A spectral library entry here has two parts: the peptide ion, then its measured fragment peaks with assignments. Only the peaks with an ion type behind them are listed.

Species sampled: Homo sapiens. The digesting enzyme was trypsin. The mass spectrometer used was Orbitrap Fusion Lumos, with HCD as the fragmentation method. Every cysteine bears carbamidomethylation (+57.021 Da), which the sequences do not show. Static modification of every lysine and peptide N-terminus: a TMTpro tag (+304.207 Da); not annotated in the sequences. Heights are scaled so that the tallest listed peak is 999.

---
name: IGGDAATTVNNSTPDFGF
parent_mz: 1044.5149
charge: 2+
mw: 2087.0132
masses: [120.081, 166.086, 185.092, 205.097, 213.087, 223.108, 360.156, 370.176, 417.177, 418.299, 582.256, 647.369, 718.406, 789.443, 872.480, 890.491, 973.526, 991.538, 1072.597, 1073.598, 1090.606, 1204.649, 1318.691, 1319.695, 1388.710, 1405.722, 1489.757, 1506.767, 1507.773]
heights: [231, 125, 202, 178, 999, 168, 427, 280, 184, 415, 959, 510, 379, 536, 138, 358, 304, 332, 236, 236, 245, 184, 139, 177, 109, 140, 191, 104, 133]
assignment: ["immonium F", "y1", "PD-CO internal", "y2-H2O", "PD internal", "y2", "PDF internal", "y3", "PDFG internal", "b1", "y5", "b4", "b5", "b6", "b7-H2O", "b7", "b8-H2O", "b8", "b9-H2O", "b9-H2O 13C", "b9", "b10", "b11", "b11 13C", "b12-NH3", "b12", "b13-NH3", "b13", "b13 13C"]
Match confidence: 0.99

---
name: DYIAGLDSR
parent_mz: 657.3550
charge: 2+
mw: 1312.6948
masses: [158.092, 175.119, 244.140, 245.124, 262.151, 305.215, 360.151, 377.178, 420.242, 530.257, 547.284, 555.310, 583.305, 618.321, 648.349, 668.395, 696.389, 731.404, 767.426, 824.447, 894.468, 937.531, 1052.558]
heights: [33, 90, 17, 51, 999, 27, 29, 26, 135, 17, 25, 22, 116, 43, 35, 31, 142, 23, 79, 103, 316, 38, 295]
assignment: ["y1-NH3", "y1", "y2-H2O", "y2-NH3", "y2", "whole tag", "y3-NH3", "y3", "b1", "y5-NH3", "y5", "a2", "b2", "y6", "prec-H2O(2+)", "a3", "b3", "y7", "b4", "b5", "y8", "b6", "b7"]
Match confidence: 0.99

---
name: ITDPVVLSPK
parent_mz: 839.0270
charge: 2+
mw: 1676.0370
masses: [296.197, 305.214, 390.304, 418.299, 451.320, 519.347, 548.373, 616.363, 617.396, 634.374, 635.405, 731.426, 748.489, 802.499, 830.021, 830.495, 847.557, 901.567, 929.563, 1042.647, 1043.677, 1111.668, 1129.678, 1158.705, 1259.753]
heights: [38, 129, 123, 325, 219, 118, 945, 34, 36, 999, 406, 45, 238, 59, 38, 224, 142, 40, 288, 236, 492, 79, 200, 43, 85]
assignment: ["PVV internal", "whole tag", "a1", "b1", "y1", "b2", "y2", "b3-H2O", "y3-H2O", "b3", "y3", "b4", "y4", "a5", "prec-H2O(2+)", "b5", "y5", "a6", "b6", "b7", "y7", "b8-H2O", "b8", "y8", "y9"]
Match confidence: 0.99